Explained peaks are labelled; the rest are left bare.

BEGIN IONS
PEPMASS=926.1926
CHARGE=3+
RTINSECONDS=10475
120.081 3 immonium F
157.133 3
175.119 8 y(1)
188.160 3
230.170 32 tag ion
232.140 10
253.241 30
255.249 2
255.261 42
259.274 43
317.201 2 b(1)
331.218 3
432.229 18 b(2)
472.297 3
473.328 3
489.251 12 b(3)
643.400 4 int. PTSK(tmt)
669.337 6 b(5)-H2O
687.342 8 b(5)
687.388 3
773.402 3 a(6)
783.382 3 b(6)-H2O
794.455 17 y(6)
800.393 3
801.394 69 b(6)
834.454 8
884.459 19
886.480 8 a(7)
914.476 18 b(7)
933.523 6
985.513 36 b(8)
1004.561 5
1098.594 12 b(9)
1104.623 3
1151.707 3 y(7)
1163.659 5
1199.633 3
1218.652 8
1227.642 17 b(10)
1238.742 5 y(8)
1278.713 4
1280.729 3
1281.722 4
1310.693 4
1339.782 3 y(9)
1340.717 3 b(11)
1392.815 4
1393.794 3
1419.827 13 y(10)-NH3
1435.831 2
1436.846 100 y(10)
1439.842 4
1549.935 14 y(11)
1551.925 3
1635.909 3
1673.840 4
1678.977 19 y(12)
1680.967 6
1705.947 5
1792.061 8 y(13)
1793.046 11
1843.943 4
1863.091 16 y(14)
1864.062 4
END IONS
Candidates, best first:
1. (tmt)-SDGPTNIAIELPTSK(tmt)PFYLVR 0.99
Modified residues: a TMT 6/10/11-plex tag on the N-terminus and a TMT 6/10/11-plex tag on K15; Calculated monoisotopic mass: 2775.5577 Da; Bonds covered: 15 of 20; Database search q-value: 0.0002; Protein: Apextrin C-terminal domain-containing protein (MGAL_10B090758, A0A8B6ER85); Measured neutral mass: 2775.556 Da

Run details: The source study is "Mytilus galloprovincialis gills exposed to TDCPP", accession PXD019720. The material is from Mytilus galloprovincialis. The sample: run type: fraction series; material: gills; mixed conditions: control, solvent control (acetone) and TDCPP 10 µg/L at 7 and 28 days; extract: high pH reversed-phase peptide fraction; fraction: fraction 7. Enzymatic digestion was performed using trypsin. Acquisition instrument: LTQ Orbitrap Elite.